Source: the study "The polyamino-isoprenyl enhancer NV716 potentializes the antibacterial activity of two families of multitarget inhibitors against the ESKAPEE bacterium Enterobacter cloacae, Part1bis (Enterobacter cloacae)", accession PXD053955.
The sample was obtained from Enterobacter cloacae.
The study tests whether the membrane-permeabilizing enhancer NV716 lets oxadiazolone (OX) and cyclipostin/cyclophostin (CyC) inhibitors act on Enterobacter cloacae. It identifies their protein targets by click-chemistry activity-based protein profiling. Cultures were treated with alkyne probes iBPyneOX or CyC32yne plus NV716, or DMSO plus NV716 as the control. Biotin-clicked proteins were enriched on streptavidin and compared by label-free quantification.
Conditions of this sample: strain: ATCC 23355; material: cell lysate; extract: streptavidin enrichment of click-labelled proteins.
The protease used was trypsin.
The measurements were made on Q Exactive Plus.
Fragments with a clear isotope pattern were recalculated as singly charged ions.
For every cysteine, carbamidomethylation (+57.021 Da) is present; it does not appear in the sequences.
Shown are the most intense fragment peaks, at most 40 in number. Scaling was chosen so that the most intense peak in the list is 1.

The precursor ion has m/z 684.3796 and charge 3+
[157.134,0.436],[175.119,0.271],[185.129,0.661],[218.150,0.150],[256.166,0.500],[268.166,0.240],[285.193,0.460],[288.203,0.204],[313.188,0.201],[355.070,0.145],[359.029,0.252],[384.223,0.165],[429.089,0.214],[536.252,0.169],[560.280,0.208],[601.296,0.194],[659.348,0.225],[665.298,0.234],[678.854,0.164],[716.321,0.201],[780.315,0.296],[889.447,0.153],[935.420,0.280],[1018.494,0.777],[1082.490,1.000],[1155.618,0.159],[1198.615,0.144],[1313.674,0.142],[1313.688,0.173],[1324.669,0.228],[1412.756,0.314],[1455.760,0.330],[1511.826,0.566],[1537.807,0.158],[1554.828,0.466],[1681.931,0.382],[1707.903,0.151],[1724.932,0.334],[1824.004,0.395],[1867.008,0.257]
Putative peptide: LAAAGIVVSAGHSNATLK(+43.01)EAK [30%]
Neutral mass: 2050.117 Da
Peak annotations: b2 185.129; b3 256.166; y15 1554.828; a2 157.134; y17 1724.932; y14 1455.760; y19 1867.008; internal AAGI 313.188; b5 384.223; y13++ 678.854; y15-NH3 1537.807; y17-NH3 1707.903; y2 218.150; y11 1198.615